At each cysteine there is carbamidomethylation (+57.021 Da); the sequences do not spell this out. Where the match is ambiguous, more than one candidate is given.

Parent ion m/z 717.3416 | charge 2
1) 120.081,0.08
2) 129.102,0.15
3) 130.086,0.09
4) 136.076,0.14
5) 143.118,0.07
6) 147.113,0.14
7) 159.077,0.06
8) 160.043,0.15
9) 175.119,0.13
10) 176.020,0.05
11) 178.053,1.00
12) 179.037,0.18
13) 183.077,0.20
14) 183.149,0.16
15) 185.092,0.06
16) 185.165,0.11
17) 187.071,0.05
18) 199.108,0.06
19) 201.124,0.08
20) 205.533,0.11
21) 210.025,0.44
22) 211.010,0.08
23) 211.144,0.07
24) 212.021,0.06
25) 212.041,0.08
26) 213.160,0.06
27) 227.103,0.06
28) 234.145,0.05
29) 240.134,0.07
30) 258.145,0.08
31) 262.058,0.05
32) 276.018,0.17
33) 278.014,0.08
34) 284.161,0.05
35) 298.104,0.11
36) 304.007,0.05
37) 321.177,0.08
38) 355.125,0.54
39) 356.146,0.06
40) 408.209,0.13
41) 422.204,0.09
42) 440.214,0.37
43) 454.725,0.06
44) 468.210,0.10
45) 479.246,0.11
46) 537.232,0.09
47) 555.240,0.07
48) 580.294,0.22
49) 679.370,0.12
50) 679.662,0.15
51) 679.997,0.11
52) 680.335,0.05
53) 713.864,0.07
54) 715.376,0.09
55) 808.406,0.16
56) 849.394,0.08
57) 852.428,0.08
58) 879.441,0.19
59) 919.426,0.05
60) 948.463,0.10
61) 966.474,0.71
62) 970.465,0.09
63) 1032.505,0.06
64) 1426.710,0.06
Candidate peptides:
#1 (pyro)-QADGISAEVTASSSK	almost certain, 99%
Calculated mass: 1432.6682 Da
Source protein: Bone morphogenetic protein 15 (BMP15, O95972)
Protein positions: 268-282
Species: Homo sapiens
Precursor neutral mass: 1432.669 Da
Order not fixed by the main ion series: Q1-A2, E8-V9
Peaks accounted for:
- y10, 966.474
- b4, 355.125
- a5, 440.214
- y6, 580.294
- b2, 183.077
- y9, 879.441
- y8, 808.406
- y1-H2O, 129.102
- y1, 147.113
- y4, 408.209
- b3, 298.104
- y5, 479.246
- b5, 468.210
- y10-H2O, 948.463
- b6-H2O, 537.232
- y1-NH3, 130.086
- y3, 321.177
- int(GIS), 258.145
- b6, 555.240
- int(GIS-H2O), 240.134
- y2, 234.145

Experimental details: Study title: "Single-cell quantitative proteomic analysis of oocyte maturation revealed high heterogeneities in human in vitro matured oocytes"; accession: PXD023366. The sample under study is from Homo sapiens. Sample conditions: material: oocyte (single cell); time: metaphase II; treatment: in vitro maturation. Proteins were subjected to digestion with trypsin. Acquisition details: instrument Q Exactive HF, fragmentation HCD.